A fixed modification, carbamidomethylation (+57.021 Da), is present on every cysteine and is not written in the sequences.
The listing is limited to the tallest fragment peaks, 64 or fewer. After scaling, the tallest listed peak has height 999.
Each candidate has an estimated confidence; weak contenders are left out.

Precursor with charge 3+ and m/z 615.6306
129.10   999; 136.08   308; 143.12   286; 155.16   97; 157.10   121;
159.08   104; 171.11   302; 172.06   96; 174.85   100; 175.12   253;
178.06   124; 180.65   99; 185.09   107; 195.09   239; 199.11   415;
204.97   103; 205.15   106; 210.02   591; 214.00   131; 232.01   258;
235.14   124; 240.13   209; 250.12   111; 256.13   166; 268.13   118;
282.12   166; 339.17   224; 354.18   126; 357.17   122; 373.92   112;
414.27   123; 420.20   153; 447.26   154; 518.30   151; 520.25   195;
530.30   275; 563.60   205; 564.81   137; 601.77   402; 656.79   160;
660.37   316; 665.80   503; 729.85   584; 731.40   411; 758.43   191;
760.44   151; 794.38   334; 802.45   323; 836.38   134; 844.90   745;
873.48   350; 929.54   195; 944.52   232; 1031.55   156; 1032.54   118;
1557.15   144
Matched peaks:
- y1+ +R, 175.12
- y6++, 420.20
- y8++ +AE, 520.25
- y9++ +Y, 601.77
- y10++ +Q, 665.80
- y11++ +K, 729.85
- y12++ +E, 794.38
- y13++ +T, 844.90
- y13+++, 563.60
- b2+ +GV, 157.10
- y10-H2O++, 656.79
- y13-NH3++, 836.38
- b3-H2O+, 240.13
- a2+, 129.10
- imm. Y, 136.08
Best candidate: GVTEKQYAEESERYR (confidence 99%)
Mods: none
Formula: C78H121N23O29
Mass error: -0.0 ppm
Cleavages seen: 8 of 14
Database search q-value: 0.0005
Measured neutral mass: 1843.870 Da
Order not fixed by the main ion series: G1-V2, A8-E9, E10-Y14

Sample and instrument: Organisms in this study: Leishmania tarentolae and Trypanosoma cruzi cruzi. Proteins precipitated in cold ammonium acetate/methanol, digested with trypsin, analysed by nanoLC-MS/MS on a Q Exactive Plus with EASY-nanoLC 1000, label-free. Digestion of the proteins employed trypsin.